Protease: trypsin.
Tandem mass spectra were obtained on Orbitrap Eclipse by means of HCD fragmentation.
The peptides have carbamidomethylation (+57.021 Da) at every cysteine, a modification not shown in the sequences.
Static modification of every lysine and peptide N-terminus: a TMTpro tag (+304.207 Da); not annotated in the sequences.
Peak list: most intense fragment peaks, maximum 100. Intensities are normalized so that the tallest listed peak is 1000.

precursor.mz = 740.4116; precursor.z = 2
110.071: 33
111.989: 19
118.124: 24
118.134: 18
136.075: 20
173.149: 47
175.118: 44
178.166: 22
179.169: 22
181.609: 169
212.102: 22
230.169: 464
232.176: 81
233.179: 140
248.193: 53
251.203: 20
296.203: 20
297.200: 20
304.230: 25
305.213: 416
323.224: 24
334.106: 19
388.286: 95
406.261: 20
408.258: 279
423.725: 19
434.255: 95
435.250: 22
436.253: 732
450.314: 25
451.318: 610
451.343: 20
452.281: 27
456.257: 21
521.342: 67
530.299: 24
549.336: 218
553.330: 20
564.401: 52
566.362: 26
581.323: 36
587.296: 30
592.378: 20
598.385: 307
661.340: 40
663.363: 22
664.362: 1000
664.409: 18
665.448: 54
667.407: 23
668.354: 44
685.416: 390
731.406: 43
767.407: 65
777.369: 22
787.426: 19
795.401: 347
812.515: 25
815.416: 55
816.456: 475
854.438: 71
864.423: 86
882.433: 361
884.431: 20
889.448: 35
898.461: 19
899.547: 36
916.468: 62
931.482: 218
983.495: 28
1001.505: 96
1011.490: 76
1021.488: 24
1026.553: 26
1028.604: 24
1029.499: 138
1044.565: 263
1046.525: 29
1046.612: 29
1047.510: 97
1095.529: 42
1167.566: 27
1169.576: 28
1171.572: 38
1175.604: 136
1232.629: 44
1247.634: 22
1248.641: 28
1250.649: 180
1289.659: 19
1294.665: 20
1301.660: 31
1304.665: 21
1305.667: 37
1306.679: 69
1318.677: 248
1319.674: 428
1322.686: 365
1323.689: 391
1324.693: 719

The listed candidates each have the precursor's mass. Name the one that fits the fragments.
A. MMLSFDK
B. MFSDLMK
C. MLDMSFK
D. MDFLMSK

Choice C (MLDMSFK).

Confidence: 0.99
What each peak is:
- 664.36: b3
- 436.25: b1
- 451.32: y1
- 816.46: y4
- 305.21: cleaved tag
- 685.42: y3
- 882.43: b5
- 795.40: b4
- 598.39: y2
- 408.26: a1
- 1044.57: y6
- 549.34: b2
- 931.48: y5
- 1029.50: b6
- 1001.51: a6
- 864.42: b5-H2O
- 1011.49: b6-H2O
- 854.44: a5
- 521.34: a2
- 767.41: a4
- 731.41: precursor-H2O(2+)
- 1026.55: y6-H2O
- 667.41: y3-H2O
- 334.11: internal DMS